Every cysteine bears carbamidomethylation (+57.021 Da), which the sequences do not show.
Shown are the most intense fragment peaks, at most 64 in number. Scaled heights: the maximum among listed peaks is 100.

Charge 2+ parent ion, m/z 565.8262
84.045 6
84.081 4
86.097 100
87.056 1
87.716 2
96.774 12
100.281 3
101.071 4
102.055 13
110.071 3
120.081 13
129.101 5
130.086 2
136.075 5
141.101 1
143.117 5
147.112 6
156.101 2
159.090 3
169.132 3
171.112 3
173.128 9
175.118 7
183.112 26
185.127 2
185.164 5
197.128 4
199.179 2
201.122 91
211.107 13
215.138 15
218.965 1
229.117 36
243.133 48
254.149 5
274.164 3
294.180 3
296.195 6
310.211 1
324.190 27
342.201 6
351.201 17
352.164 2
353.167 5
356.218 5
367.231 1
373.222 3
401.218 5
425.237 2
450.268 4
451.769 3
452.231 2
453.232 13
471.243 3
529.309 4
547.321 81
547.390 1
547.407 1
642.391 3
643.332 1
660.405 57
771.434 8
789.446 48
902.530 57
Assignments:
84.045 → imm. E-H2O
84.081 → imm. K-NH3
86.097 → imm. L/I
102.055 → a1
120.081 → imm. F
129.101 → y1-H2O
130.086 → y1-NH3
147.112 → y1
169.132 → internal PV-CO
197.128 → internal PV
201.122 → a2
211.107 → b2-H2O
215.138 → internal LE-CO
229.117 → b2
243.133 → internal LE
254.149 → internal PVG
274.164 → y5 2+
294.180 → y2
310.211 → internal LPV
324.190 → b3-H2O
342.201 → b3
351.201 → y3
356.218 → internal LEL
367.231 → internal LPVG
401.218 → internal PVGF
450.268 → y4
451.769 → y8 2+
453.232 → b4-H2O
471.243 → b4
547.321 → y5
660.405 → y6
771.434 → y7-H2O
789.446 → y7
902.530 → y8
Proposed sequence: EVLELPVGFK, 0.99
PTMs: none | Elemental formula: C54H87N11O15 | Bonds covered: 8 of 9 | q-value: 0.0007 | Precursor neutral mass: 1129.638 Da | Order taken from the database: E1-V2

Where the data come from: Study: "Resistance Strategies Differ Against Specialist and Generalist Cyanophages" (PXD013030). Sample details: organism: Synechococcus; treatment: cyanophage infection. Digestion protease: trypsin. Instrument: Q Exactive, HCD.